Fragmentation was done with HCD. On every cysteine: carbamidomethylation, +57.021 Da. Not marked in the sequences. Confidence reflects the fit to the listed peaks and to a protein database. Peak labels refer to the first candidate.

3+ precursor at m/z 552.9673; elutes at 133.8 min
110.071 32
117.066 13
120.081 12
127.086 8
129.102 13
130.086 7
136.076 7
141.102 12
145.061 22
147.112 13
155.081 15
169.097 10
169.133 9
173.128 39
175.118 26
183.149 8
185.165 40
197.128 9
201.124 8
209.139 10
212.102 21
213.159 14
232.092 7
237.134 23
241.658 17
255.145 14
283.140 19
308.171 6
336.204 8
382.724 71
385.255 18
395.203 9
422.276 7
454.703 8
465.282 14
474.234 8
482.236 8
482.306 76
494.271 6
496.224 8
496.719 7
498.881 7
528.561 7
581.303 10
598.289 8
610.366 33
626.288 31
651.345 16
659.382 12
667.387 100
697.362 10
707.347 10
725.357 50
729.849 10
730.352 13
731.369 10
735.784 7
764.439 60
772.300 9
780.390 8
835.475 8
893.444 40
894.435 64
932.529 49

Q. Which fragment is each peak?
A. y7 667.387 | y4 482.306 | y8++ 382.724 | y8 764.439 | b8 725.357 | y10 932.529 | b10 893.444 | y6 610.366 | Imm-H 110.071 | b7 626.288 | y1 175.118 | internal-VH 237.134 | b2 145.061 | internal-PGG 212.102 | internal-APGG 283.140 | y3 385.255 | y4++ 241.658 | internal-PG 155.081 | y4-NH3 465.282 | a2 117.066 | internal-PA-CO 141.102 | internal-VH-CO 209.139 | b8-H2O 707.347 | a8 697.362 | internal-PA 169.097 | internal-VP 197.128 | internal-SAVH 395.203 | internal-VP-CO 169.133 | a7 598.289 | internal-PG-CO 127.086 | y9 835.475 | internal-VHV 336.204 | b3 232.092 | internal-AVH 308.171

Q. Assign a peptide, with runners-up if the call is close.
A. SGSSAVHVPAPGGAPPIR 0.99

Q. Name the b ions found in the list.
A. b2, b3, b7, b8 and b10.